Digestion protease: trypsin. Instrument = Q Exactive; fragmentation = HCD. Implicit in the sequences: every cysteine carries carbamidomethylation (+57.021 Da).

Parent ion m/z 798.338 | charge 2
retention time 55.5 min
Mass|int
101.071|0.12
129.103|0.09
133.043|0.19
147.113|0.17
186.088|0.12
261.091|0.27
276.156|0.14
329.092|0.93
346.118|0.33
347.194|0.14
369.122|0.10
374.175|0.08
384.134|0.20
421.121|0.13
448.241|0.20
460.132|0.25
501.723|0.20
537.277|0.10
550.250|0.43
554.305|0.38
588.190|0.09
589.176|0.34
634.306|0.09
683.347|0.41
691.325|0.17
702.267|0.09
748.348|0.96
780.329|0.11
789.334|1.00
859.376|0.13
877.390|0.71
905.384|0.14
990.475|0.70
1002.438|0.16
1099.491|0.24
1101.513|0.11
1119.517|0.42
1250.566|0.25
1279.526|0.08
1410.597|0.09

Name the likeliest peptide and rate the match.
{"QGCMELEGGGETAEK": "99%"}

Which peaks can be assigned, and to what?
  101.07 a(1)
  129.10 y(1)-H2O
  133.04 Imm-C(cam)
  147.11 y(1)
  186.09 b(2)
  261.09 internal ME
  276.16 y(2)
  329.09 b(3)-NH3
  346.12 b(3)
  347.19 y(3)
  374.18 internal MEL
  421.12 internal CME
  448.24 y(4)
  460.13 b(4)-NH3
  588.19 b(5)-H2O
  589.18 b(5)-NH3
  634.31 y(6)
  691.33 y(7)
  748.35 y(8)
  789.33 precursor-H2O++
  859.38 y(9)-H2O
  877.39 y(9)
  990.48 y(10)
  1101.51 y(11)-H2O
  1119.52 y(11)
  1250.57 y(12)
  1410.60 y(13)

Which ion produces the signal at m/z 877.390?
The peak at m/z 877.390 belongs to y(9), i.e. the last 9 residues (EGGGETAEK), charge 1+.

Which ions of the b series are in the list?
b2 and b3.

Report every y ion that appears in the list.
y1, y2, y3, y4, y6, y7, y8, y9, y10, y11, y12 and y13.